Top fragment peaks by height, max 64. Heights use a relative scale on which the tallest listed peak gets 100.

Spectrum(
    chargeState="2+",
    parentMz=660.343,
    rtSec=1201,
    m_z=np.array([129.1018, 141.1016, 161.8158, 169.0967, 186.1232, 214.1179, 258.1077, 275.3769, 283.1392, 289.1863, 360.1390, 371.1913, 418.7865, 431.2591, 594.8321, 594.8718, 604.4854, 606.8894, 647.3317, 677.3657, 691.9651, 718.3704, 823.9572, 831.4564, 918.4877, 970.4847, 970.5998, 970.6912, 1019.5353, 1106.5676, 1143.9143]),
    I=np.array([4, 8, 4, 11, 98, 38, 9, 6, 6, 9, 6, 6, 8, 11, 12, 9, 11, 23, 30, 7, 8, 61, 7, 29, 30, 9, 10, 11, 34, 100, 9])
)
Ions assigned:
y12 1106.5676
a2 186.1232
y8 718.3704
b2 214.1179
y11 1019.5353
y7 647.3317
y10 918.4877
y9 831.4564
y5 431.2591
int DAA 258.1077
y3 289.1863
b3-H2O 283.1392
y1-H2O 129.1018
Best candidate: NVSTSLATDAAAAK
Assignment confidence: firm
Modifications: none
Chemical formula: C54H94N16O22
Monoisotopic mass: 1318.6729 Da
Explained intensity: 74%
Bond coverage: 8 of 13
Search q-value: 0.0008
Protein's organism: Spironucleus salmonicida
Measured neutral mass: 1318.671 Da

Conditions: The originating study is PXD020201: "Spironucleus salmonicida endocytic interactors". The analysed material came from Spironucleus salmonicida. Experimental condition: extract: native anti-HA co-immunoprecipitation eluate. Proteins were digested with trypsin. These spectra were measured on Orbitrap Fusion Lumos.